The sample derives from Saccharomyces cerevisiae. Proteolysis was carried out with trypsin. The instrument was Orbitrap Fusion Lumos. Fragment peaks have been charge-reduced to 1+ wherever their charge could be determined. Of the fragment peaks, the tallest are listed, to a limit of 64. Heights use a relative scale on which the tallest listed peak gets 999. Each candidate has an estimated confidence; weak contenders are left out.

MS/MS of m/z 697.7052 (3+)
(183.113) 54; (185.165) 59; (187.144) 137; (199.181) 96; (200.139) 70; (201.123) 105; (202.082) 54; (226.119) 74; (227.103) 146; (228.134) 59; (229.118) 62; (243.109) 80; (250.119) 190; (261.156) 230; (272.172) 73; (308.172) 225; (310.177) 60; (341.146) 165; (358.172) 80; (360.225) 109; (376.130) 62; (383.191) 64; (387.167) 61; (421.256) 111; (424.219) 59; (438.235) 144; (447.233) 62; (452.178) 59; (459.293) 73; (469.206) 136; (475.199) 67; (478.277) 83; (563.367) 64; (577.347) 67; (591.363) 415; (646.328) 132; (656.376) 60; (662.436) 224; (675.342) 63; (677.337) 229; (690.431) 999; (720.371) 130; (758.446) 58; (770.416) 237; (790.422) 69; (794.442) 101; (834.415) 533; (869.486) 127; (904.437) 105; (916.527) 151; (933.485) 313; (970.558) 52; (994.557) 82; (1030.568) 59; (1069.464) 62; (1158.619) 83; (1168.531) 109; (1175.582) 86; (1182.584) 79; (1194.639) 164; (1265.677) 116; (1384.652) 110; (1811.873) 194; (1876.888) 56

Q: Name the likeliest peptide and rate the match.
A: GLHIGLVPENQVNNM(+15.99)VVNK, 0.99

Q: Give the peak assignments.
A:
int(QV-CO)	200.14
int(PE)	227.10
int(QV)	228.13
int(NQ)	243.11
y2	261.16
b3	308.17
int(PEN)	341.15
y3	360.23
int(NNM(+15.99))	376.13
b4	421.26
y4	459.29
int(PENQ)	469.21
int(VNNM(+15.99))	475.20
b5	478.28
a6	563.37
b6	591.36
y6-CH4SO	656.38
a7	662.44
b7	690.43
y6	720.37
y7-CH4SO	770.42
y7	834.42
y8-CH4SO	869.49
b9	916.53
y8	933.49
b10	1030.57
b11	1158.62
y10	1175.58
y12-NH3	1384.65

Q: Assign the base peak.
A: It is b7 at m/z 690.431: the first 7 residues (GLHIGLV), charge 1+.

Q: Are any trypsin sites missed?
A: No missed sites.